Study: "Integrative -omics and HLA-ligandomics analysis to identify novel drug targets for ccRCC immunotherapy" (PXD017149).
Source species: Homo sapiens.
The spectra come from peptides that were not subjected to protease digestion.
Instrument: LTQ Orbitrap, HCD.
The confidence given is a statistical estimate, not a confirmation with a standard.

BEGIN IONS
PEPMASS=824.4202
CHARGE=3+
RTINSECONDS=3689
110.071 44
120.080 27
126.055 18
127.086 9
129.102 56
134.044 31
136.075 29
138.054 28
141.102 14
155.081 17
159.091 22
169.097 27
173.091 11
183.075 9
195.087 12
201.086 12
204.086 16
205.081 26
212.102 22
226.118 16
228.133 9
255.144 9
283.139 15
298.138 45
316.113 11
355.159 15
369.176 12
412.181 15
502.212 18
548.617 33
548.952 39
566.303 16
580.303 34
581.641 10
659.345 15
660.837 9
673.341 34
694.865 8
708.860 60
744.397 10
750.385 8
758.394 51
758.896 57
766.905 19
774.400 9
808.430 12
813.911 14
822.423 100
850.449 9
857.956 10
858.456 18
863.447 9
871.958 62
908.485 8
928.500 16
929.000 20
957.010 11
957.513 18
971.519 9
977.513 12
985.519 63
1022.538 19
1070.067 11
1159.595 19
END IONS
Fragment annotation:
134.044,y1 +D
205.081,y2 +A
502.212,y5 +PAE
1022.538,b9
1159.595,b10 +H
580.303,b10++
673.341,b11++ +W
708.860,b12++ +A
758.394,b13++ +V
822.423,b14++ +Q
871.958,b15++ +V
928.500,b16++ +L
957.010,b17++ +G
985.519,b18++ +G
316.113,y3-H2O
813.911,b14-NH3++
863.447,b15-NH3++
127.086,int. GP-CO
141.102,int. PA-CO
155.081,int. GP
169.097,int. PA
173.091,int. AE-CO
183.075,int. AE-H2O
201.086,int. AE
212.102,int. GGP
226.118,int. GPA
228.133,int. VQ
283.139,int. GGPA
298.138,int. PAE
355.159,int. GPAE
369.176,int. PAEA
110.071,immonium H
136.075,immonium Y
159.091,immonium W
758.896,b13++ isotope
929.000,b16++ isotope
957.513,b17++ isotope
Suggested sequence: PPPRPVYTNHWAVQVLGGPAEAD
Confidence: 0.99
Modifications: none
Formula: C113H167N31O32
Theoretical neutral mass: 2470.2393 Da
Precursor mass error: -0.2 ppm
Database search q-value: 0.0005
Source protein: Proprotein convertase subtilisin/kexin type 6 (PCSK6, P29122)
Organism: Homo sapiens
Precursor neutral mass: 2470.239 Da
Order not shown by the fragments: P1-N9, P19-E21